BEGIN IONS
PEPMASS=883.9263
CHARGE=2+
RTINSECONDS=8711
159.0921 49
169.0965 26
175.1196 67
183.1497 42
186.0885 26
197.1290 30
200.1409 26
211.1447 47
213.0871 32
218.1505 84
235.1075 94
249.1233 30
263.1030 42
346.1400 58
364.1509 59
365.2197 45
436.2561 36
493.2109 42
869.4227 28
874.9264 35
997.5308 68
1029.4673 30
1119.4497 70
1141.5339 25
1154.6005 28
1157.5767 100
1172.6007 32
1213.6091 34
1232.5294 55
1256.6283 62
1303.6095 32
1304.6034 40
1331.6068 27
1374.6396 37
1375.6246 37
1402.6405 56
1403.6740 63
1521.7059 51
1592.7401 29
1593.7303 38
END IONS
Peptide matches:
#1 DFTFVC[+57.0215]PTEIVAFAK, carrying a sodium ion in place of a proton (+21.982 Da) at an undetermined site: 0.90
Protein match: Alkyl hydroperoxide reductase C (ahpC, Q1LLZ7); Position in protein: 52-66; Protein's organism: Cupriavidus metallidurans
Interpreted peaks: 200.1409 = y2-H2O | 218.1505 = y2 | 235.1075 = a2 | 249.1233 = int. FT | 263.1030 = b2 | 346.1400 = b3-H2O | 364.1509 = b3 | 365.2197 = y3 | 436.2561 = y4 | 493.2109 = b4-H2O | 874.9264 = precursor-H2O^2+ | 997.5308 = y9 | 1119.4497 = b9 | 1157.5767 = y10 | 1232.5294 = b10 | 1256.6283 = y11 | 1303.6095 = a11 | 1304.6034 = a11 isotope | 1331.6068 = b11 | 1374.6396 = a12 | 1402.6405 = b12 | 1403.6740 = y12

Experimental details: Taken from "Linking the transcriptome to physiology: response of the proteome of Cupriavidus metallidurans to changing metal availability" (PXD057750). The specimen is from Cupriavidus metallidurans CH34. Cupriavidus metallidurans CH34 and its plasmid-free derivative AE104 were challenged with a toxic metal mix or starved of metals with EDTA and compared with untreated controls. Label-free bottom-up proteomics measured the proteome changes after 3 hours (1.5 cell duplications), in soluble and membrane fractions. Conditions of this sample: medium: Tris-buffered mineral salt medium with sodium gluconate. Cleaved with trypsin. The peptide ions were fragmented by HCD; the mass spectrometer was Orbitrap Exploris 480.